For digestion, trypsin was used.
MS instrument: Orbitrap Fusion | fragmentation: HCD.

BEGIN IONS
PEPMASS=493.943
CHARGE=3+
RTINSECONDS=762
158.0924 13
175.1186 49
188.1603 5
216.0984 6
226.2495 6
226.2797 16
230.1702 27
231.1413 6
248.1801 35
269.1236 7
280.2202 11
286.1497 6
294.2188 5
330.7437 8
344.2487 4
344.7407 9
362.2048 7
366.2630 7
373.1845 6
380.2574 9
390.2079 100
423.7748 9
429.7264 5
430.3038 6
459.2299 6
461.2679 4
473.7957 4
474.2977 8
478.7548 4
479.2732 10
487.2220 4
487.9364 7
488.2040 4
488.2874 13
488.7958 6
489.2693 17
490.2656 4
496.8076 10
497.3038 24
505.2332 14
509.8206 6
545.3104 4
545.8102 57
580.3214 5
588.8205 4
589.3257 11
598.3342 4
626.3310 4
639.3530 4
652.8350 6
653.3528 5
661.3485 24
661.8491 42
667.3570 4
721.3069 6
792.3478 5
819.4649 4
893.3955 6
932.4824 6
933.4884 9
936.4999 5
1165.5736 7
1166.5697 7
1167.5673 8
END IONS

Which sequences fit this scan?
(tmt)-K(tmt)TASEN(deam)SQR (very strong)

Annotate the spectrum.
158.0924 y1-NH3; 175.1186 y1; 216.0984 int(SQ); 230.1702 whole tag; 286.1497 y2-NH3; 294.2188 b1++; 344.7407 b2++; 373.1845 y3-NH3; 380.2574 b3++; 390.2079 y3; 423.7748 b4++; 487.2220 y4-H2O; 487.9364 precursor-H2O+++; 488.2040 y4-NH3; 505.2332 y4; 545.8102 b6++; 580.3214 b7-H2O++; 589.3257 b7++; 653.3528 b8++; 721.3069 y6; 792.3478 y7; 893.3955 y8

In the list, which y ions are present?
y1, y3, y4, y6, y7 and y8.

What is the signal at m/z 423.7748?
The peak at m/z 423.7748 is the ion b4++, which here means the first 4 residues (KTAS), charge 2+.